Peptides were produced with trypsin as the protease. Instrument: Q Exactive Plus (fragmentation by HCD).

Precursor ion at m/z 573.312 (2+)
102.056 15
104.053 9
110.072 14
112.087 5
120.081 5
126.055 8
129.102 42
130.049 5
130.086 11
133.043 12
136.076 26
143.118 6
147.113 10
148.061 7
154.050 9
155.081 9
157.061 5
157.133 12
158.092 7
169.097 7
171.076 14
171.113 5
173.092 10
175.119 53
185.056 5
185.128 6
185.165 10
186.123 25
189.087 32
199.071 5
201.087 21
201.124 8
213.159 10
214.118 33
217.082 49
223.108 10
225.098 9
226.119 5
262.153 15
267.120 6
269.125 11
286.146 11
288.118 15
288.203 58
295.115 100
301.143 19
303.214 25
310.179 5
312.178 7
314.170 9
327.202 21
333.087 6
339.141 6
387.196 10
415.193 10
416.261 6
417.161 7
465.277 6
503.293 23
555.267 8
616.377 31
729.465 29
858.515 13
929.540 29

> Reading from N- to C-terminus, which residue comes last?
R (arginine).

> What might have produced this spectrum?
1. SEAELLAEKR (99%)

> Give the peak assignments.
175.12 is y1; 217.08 is b2; 189.09 is a2; 616.38 is y5; 929.54 is y8; 729.47 is y6; 303.21 is y2; 503.29 is y4; 288.12 is b3; 102.06 is immonium E; 314.17 is internal AEL; 158.09 is y1-NH3; 417.16 is b4; 465.28 is y8++; 199.07 is b2-H2O; 112.09 is immonium R-NH3

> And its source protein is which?
Malate dehydrogenase [NADP], chloroplastic (At5g58330, Q8H1E2), residues 408 to 417; the same sequence is also encoded elsewhere (other genes: 2).

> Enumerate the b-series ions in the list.
b2, b3 and b4.